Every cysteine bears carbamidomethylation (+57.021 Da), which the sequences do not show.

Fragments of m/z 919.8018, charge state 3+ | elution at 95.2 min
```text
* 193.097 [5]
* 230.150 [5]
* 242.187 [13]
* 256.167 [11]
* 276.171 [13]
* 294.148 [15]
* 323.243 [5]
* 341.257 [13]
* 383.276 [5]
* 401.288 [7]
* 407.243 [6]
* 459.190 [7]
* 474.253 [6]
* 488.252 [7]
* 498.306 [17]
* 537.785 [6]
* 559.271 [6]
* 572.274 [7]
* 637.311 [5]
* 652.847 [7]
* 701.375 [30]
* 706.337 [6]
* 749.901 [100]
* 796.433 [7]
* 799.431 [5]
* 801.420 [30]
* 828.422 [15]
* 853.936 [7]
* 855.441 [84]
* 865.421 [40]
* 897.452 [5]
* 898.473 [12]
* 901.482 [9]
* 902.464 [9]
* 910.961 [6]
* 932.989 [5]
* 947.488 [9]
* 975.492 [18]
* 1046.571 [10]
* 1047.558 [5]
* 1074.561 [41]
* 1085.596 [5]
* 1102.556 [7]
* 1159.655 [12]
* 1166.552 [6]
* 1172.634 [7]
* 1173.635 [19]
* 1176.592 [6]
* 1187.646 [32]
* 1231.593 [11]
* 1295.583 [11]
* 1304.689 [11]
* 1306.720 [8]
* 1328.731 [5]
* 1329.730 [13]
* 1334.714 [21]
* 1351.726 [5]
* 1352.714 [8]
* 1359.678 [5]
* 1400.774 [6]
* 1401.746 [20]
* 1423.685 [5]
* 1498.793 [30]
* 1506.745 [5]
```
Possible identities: {"IIRN[+0.9840]SNEFVIFKEDSVPMTEIM[+15.9949]K": "probable, 85%", "IIRNSN[+0.9840]EFVIFKEDSVPMTEIM[+15.9949]K": "outside chance, 10%"}
Theoretical neutral mass: 2756.3765 Da; Precursor mass error: +2.6 ppm; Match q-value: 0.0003; Neutral mass: 2756.384 Da
Peak assignments for the first candidate: 1074.56 (b9); 865.42 (y7); 1187.65 (b10); 801.42 (y7-CH4SO); 1334.71 (b11); 975.49 (b8); 498.31 (b4); 294.15 (y2); 828.42 (b7); 898.47 (parent-CH4SO 3+); 1159.66 (a10); 1231.59 (y11-CH4SO); 1295.58 (y11); 1046.57 (a9); 1306.72 (a11); 459.19 (int(PMTE)); 1102.56 (b19-H2O 2+); 488.25 (b8 2+); 572.27 (int(PMTEI)); 853.94 (b14 2+); 796.43 (b13 2+); 537.79 (b9 2+); 1166.55 (y10); 1423.69 (y12); 230.15 (y2-CH4SO); 383.28 (b3); 897.45 (b15 2+); 1359.68 (y12-CH4SO)

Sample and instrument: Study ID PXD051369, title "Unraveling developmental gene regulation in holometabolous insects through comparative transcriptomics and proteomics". Organism of origin: Bombyx mori. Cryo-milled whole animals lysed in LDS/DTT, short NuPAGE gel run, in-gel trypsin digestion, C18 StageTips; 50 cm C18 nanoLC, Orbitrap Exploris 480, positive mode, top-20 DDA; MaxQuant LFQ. Sample details: material: whole animal; time: pupa, day 3 post-pupation; stage: pupa. enzyme=trypsin. Acquired on Orbitrap Exploris 480 with HCD.